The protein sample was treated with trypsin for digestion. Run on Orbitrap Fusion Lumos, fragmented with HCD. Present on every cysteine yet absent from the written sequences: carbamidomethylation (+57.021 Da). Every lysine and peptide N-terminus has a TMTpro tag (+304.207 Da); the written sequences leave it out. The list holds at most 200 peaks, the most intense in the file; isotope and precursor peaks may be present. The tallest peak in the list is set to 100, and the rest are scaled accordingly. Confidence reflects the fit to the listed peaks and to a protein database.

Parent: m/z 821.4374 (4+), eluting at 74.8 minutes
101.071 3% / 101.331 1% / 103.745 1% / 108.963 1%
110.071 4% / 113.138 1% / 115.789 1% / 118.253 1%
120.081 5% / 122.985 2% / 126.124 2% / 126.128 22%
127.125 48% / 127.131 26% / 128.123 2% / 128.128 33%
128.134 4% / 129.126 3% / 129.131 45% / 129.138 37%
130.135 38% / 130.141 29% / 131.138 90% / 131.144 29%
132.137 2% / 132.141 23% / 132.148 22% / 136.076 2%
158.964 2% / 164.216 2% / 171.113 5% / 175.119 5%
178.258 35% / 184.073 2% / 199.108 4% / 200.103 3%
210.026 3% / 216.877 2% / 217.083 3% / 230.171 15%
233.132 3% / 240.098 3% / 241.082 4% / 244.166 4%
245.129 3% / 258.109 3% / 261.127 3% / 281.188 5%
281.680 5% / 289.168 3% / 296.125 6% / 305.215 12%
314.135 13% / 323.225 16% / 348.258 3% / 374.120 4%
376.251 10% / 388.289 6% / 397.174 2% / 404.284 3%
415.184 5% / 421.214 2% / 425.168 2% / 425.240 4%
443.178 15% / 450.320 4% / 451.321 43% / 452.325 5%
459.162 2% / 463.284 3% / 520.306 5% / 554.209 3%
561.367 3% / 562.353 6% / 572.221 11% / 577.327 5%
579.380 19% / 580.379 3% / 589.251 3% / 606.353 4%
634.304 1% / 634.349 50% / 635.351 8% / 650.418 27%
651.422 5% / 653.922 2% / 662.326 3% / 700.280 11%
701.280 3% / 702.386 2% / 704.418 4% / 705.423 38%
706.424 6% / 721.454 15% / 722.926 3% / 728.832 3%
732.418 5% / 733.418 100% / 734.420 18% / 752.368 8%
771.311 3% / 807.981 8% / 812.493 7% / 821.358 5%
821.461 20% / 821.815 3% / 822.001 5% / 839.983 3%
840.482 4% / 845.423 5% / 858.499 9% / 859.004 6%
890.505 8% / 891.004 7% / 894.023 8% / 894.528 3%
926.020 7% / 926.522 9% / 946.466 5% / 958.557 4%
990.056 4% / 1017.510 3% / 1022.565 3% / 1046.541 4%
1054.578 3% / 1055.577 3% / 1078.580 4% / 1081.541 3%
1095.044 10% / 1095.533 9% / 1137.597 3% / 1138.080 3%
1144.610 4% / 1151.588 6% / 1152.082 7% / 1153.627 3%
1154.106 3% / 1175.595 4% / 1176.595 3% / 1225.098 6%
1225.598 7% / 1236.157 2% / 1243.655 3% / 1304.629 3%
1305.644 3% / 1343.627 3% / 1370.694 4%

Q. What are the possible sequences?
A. ASGGGVPTDEEQATGLEREIM[Oxidation]IAAQK - 99%

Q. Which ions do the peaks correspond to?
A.
b6: 733.418
tag reporter: 131.138
b5: 634.349
tag reporter: 127.125
tag reporter: 129.131
y1: 451.321
tag reporter: 130.135
a6: 705.423
tag reporter: 129.138
tag reporter: 128.128
tag reporter: 131.144
tag reporter: 130.141
y3: 650.418
tag reporter: 127.131
tag reporter: 132.141
tag reporter: 132.148
tag reporter: 126.128
y2: 579.380
b6+i: 734.420
y4: 721.454
internal PTDE: 443.178
internal PTD: 314.135
cleaved tag: 305.215
internal PTDEEQ: 700.280
internal PTDEE: 572.221
b1: 376.251
b19(2+): 1095.044
y13-64(2+): 858.499
y14(2+)+i: 926.522
y12-64(2+): 807.981
b5+i: 635.351
y13(2+): 890.505
y14-64(2+): 894.023
y14(2+): 926.020
b21(2+)+i: 1225.598
b20(2+)+i: 1152.082
y13(2+)+i: 891.004
y2-17: 562.353
a6+i: 706.424
internal PTD-18: 296.125
b20(2+): 1151.588
y13-64(2+)+i: 859.004
b21(2+): 1225.098
b4: 577.327
y3+i: 651.422
b3: 520.306
y2-17(2+): 281.680
y1+i: 452.325
internal GL: 171.113
internal PT: 199.108
y12(2+)+i: 840.482
b9: 1046.541
internal DEE: 374.120
tag reporter: 128.134
a5: 606.353
y15(2+): 990.056
b10: 1175.595
y4-17: 704.418
b11: 1304.629
y12(2+): 839.983
internal QA: 200.103
internal TD: 217.083
y2-18: 561.367
internal IM[Oxidation]: 261.127
y16(2+): 1054.578
y2+i: 580.379
tag reporter: 129.126
b10+i: 1176.595
a1: 348.258
y14-64(2+)+i: 894.528
internal IM[Oxidation]-28: 233.132
internal EQ: 258.109
internal PTDEEQ+i: 701.280
Q immonium: 101.071
b2: 463.284
internal EQ-18: 240.098
tag reporter: 128.123
tag reporter: 132.137
tag reporter: 126.124

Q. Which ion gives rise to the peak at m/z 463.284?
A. That peak, m/z 463.284, is b2: the first 2 residues (AS), charge 1+.

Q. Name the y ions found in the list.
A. y1, y2, y3, y4, y12, y13, y14, y15 and y16.

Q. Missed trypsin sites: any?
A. 1 found, after R18.

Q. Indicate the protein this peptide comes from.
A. Cytochrome c oxidase subunit 5B, mitochondrial (Cox5b, P19536), residues 31 to 56 (other genes whose proteins hold it: 1).